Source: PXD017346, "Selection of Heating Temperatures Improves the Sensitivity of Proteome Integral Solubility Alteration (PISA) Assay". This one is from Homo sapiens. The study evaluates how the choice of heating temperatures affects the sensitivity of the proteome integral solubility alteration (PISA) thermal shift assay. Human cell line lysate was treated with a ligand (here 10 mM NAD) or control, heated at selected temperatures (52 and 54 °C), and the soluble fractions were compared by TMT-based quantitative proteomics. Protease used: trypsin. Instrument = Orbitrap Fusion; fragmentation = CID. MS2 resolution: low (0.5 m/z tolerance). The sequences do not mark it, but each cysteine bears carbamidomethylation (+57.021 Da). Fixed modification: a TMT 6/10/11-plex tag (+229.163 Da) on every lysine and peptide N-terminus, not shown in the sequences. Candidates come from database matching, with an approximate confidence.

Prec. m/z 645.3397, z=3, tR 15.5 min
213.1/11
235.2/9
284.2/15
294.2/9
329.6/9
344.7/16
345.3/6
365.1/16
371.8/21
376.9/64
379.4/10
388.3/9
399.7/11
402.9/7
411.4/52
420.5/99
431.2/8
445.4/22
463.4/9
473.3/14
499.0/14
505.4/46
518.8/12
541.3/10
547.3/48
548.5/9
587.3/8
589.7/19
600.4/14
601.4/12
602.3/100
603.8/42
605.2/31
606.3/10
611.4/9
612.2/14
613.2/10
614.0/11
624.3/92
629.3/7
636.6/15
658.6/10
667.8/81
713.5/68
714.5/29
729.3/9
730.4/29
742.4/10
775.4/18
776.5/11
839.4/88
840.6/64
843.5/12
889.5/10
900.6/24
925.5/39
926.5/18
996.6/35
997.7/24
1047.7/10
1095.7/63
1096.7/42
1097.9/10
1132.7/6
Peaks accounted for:
| m/z | ion |
|---|---|
| 371.8 | y6^2 |
| 420.5 | y7^2 |
| 499.0 | b7^2 |
| 505.4 | y9^2 |
| 587.3 | y5-H2O |
| 600.4 | b3 |
| 605.2 | y5 |
| 606.3 | y5 M+1 |
| 611.4 | y11^2 |
| 667.8 | y12^2 |
| 713.5 | b4 |
| 714.5 | b4 M+1 |
| 742.4 | y6 |
| 839.4 | y7 |
| 925.5 | b6 |
| 926.5 | b6 M+1 |
| 996.6 | b7 |
| 997.7 | b7 M+1 |
| 1095.7 | b8 |
| 1096.7 | b8 M+1 |
Candidate peptides:
1. LQELPDAVPHGEM[Oxidation]PR (confidence 99%)
PTMs: oxidation on M13
Formula: C81[13C]4H137N22[15N]O26S
Share of listed intensity explained: 45%
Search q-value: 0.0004
Protein: DNA replication licensing factor MCM5 (MCM5, P33992)
Precursor neutral mass: 1932.997 Da
Order not fixed by the main ion series: L1-E3, P5-D6, G11-R15